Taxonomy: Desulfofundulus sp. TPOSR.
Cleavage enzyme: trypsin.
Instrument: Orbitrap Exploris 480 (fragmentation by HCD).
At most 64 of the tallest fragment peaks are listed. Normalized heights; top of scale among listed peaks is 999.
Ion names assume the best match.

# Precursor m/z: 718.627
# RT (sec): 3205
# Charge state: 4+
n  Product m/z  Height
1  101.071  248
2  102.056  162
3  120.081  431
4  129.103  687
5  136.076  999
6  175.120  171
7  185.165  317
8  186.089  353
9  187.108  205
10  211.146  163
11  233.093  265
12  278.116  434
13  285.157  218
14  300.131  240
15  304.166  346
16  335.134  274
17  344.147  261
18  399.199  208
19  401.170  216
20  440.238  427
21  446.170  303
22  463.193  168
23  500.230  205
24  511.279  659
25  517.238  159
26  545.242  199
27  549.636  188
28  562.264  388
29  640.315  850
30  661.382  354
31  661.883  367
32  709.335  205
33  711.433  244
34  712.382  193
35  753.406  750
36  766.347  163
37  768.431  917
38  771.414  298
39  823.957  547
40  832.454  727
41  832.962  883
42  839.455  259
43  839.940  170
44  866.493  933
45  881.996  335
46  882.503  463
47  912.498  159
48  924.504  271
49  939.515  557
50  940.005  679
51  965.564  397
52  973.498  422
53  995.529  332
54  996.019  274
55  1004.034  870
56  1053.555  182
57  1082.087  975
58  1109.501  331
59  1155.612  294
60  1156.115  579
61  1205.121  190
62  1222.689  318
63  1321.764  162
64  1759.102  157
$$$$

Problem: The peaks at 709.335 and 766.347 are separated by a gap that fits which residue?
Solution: Taking the difference yields 57.012, in agreement with glycine (G), residue mass 57.021.

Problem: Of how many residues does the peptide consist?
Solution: Residue count: 26.

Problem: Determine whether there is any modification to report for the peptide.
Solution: Nope.

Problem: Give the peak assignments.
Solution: y1 +R at 175.120 | y4 +GHA at 440.238 | y5 +A at 511.279 | y6 +E at 640.315 | y7 +I at 753.406 | y8 +L at 866.493 | y9 +V at 965.564 | y11 +EK at 1222.689 | y12 +V at 1321.764 | y12++ at 661.382 | y14++ +DV at 768.431 | y15++ +Q at 832.454 | y16++ +V at 881.996 | y17++ +D at 939.515 | y18++ +E at 1004.034 | y19++ +V at 1053.555 | y20++ +G at 1082.087 | y21++ +F at 1155.612 | y22++ +V at 1205.121 | b2 +YN at 278.116 | b3 +G at 335.134 | b4 +Q at 463.193 | b5 +V at 562.264 | b6 +F at 709.335 | b7 +G at 766.347 | b10 +VED at 1109.501 | y15-NH3++ at 823.957 | y18-NH3++ at 995.529 | b4-NH3 at 446.170 | b5-NH3 at 545.242 | int. GQ at 186.089 | int. GQV at 285.157 | int. NGQ at 300.131 | int. VFG at 304.166 | int. VED at 344.147 | int. NGQV at 399.199 | int. GVED at 401.170 | imm(Q) at 101.071 | imm(E) at 102.056 | imm(F) at 120.081 | imm(Y) at 136.076 | y12++ isotope at 661.883 | y15++ isotope at 832.962 | y16++ isotope at 882.503 | y21++ isotope at 1156.115

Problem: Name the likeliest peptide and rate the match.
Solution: YNGQVFGVEDVQDVVEKVLIEAGHAR [0.99]

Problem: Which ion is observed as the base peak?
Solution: m/z 136.076 is assigned as imm(Y), that is, the immonium ion of tyrosine.

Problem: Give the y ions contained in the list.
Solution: y1, y4, y5, y6, y7, y8, y9, y11, y12, y14, y15, y16, y17, y18, y19, y20, y21 and y22.

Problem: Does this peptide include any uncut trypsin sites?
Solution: The missed-cleavage count is 1, with no cut after K17.

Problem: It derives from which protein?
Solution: Anaerobic ribonucleoside-triphosphate reductase (nrdD, A0A6N7ISY5, Desulfofundulus thermobenzoicus), residues 54 to 79 (shared; other genes: 1).